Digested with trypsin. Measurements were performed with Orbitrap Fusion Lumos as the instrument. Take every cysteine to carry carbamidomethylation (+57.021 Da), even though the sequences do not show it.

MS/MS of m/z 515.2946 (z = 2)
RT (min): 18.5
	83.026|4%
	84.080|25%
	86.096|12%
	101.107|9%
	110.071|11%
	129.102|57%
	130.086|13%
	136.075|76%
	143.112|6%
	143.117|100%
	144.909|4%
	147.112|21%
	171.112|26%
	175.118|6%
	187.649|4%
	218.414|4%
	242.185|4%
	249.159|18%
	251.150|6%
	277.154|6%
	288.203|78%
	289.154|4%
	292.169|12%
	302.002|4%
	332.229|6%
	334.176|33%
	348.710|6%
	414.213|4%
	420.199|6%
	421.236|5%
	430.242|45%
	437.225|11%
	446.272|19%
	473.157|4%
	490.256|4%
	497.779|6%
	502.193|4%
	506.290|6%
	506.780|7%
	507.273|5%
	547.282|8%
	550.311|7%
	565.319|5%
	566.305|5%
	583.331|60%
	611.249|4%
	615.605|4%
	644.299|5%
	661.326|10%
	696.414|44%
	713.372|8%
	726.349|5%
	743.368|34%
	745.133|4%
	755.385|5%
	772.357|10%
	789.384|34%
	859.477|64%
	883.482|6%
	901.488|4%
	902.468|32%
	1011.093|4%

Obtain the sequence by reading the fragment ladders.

The precursor ion at m/z 515.2946 carries charge 2+, so its neutral mass is 1028.575 Da.

From a start of water plus a proton (19.018), the y ions read from the C-terminal end:
y1 147.112: +128.094 = K
y3 332.229: +185.117 = a gap, perhaps G + K
y4 446.272: +114.043 = N
y5 583.331: +137.059 = H
y6 696.414: +113.083 = L/I
y7 859.477: +163.063 = Y
Gap between the last y ion and the whole peptide (MH+): 170.10 = a gap, perhaps A + V, or G + L/I

b series | from N-terminus | start H+ (1.007):
b2 171.112: +170.105 = a gap, perhaps A + V, or G + L/I
b3 334.176: +163.064 = Y
b ion 755.385: +421.209 = a gap (residues unknown)
b ion 883.482: +128.097 = K
What remains between the final b ion and the whole peptide (MH+, less water)? 128.09 = K

Between the cleavages of b 755.385 and y 332.229, by the precursor mass: 57.02 = G

The steps fix {170.105}YLHNGKK, where a mass stands for residues that they leave open. Mass does not tell L from I, so L stands for either.

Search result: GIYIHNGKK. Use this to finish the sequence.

The gap of 170.105 is GI, calculated 170.106.
Total: 1028.577 Da calculated, 1028.575 Da from the precursor.

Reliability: very high
Peaks accounted for:
| m/z | ion |
|---|---|
| 143.117 | a2 |
| 136.075 | imm. Y |
| 859.477 | y7 |
| 583.331 | y5 |
| 129.102 | y1-H2O |
| 430.242 | y7++ |
| 696.414 | y6 |
| 334.176 | b3 |
| 171.112 | b2 |
| 84.080 | imm. K-NH3 |
| 147.112 | y1 |
| 446.272 | y4 |
| 249.159 | internal IY-CO |
| 130.086 | y1-NH3 |
| 292.169 | y5++ |
| 86.096 | imm. L/I |
| 110.071 | imm. H |
| 437.225 | internal HNGK |
| 101.107 | imm. K |
| 506.780 | prec-NH3++ |
| 332.229 | y3 |
| 348.710 | y6++ |
| 506.290 | prec-H2O++ |
| 883.482 | b8 |
| 251.150 | internal IH |
| 277.154 | internal IY |
| 566.305 | b5-H2O |
| 755.385 | b7 |
| 414.213 | internal YIH |
Likely also present: KLQNGSDIR (2+), giving y1 175.118, b2 242.185, y2 288.203, y5 547.282, y6 661.326, b7 743.368, y7 789.384, y8 902.468